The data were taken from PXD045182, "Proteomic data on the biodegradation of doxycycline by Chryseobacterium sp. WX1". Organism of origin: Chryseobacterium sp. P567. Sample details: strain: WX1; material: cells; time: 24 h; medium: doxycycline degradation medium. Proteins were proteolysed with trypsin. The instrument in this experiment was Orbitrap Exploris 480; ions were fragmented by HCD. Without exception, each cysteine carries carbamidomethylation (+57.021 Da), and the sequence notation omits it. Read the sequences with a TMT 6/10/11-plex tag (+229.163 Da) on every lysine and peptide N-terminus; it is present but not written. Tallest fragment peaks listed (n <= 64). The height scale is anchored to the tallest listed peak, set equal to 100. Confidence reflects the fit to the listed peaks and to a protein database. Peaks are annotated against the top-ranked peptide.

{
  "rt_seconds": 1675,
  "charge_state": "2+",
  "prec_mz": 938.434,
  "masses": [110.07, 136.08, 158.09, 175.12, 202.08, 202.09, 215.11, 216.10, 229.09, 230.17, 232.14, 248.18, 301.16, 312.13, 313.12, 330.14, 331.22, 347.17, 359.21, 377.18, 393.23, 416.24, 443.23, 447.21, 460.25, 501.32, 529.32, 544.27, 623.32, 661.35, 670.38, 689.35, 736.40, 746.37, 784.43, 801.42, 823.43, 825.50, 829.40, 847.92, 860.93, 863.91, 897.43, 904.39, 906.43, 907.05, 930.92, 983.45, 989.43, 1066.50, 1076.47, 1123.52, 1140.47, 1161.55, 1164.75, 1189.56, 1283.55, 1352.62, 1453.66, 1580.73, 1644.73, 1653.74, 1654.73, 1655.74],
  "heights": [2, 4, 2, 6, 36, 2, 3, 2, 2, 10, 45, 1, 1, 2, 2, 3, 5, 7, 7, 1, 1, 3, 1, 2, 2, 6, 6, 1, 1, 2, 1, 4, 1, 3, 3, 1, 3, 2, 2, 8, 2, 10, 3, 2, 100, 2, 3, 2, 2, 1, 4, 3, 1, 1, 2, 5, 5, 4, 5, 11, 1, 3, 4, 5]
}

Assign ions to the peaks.
Y immonium	136.08
y1-NH3	158.09
y1	175.12
y2-NH3	215.11
whole tag	230.17
y2	232.14
y3-NH3	330.14
a1	331.22
y3	347.17
b1	359.21
b2	416.24
y4-NH3	443.23
y4	460.25
a3	501.32
b3	529.32
y5	623.32
a4	661.35
b4	689.35
y6	736.40
b5	746.37
y7	823.43
b6-CH4SO	829.40
precursor-CH4SO 2+	906.43
y8	983.45
b7-CH4SO	989.43
y9-CH4SO	1066.50
b8-CH4SO	1076.47
y10-CH4SO	1123.52
b8	1140.47
b9-CH4SO	1189.56
y11-CH4SO	1283.55
b10-CH4SO	1352.62
y13-CH4SO	1453.66
b12-CH4SO	1580.73
b12	1644.73

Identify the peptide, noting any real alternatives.
1. EGICGM(ox)CSLYIN(deam)GR (confidence 0.99)

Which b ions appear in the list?
b1, b2, b3, b4, b5, b8 and b12.

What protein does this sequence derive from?
Succinate dehydrogenase/fumarate reductase iron-sulfur subunit (EG352_12540, A0A2P1DW22, Chryseobacterium indologenes), residues 66 to 79; it is shared, with other genes numbering 4.